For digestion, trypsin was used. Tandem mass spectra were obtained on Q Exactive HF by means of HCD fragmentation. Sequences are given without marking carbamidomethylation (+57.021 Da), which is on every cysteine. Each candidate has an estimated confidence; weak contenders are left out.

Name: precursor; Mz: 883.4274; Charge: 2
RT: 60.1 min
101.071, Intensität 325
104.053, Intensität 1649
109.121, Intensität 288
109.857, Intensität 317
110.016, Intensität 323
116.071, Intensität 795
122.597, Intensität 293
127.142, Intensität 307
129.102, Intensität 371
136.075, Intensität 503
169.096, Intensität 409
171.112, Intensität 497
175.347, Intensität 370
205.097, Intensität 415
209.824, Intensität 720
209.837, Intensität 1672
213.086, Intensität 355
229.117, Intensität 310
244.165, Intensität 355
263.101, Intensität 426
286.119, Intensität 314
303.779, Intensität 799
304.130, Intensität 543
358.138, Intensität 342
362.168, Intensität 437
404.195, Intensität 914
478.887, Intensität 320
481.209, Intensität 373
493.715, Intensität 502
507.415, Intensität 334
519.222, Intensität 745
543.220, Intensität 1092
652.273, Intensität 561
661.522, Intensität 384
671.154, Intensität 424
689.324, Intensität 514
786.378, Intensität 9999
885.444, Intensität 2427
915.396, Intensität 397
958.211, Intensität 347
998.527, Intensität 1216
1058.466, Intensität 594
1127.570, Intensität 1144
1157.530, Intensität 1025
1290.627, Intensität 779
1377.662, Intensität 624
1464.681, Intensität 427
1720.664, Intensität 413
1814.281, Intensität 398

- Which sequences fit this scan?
  LGM[Oxidation]SSFELVPGIDCPK (confidence 99%)

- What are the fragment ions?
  [(244.165, "y2"), (404.195, "y3"), (519.222, "y4"), (689.324, "y6"), (786.378, "y7"), (885.444, "y8"), (998.527, "y9"), (1127.570, "y10"), (171.112, "b2"), (129.102, "y1-H2O"), (229.117, "internal ID"), (543.220, "internal PGIDC"), (104.053, "imm M")]

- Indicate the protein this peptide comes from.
  Amine oxidase (LOC116308551, A0A6P8J5B0, Actinia tenebrosa), residues 428 to 443.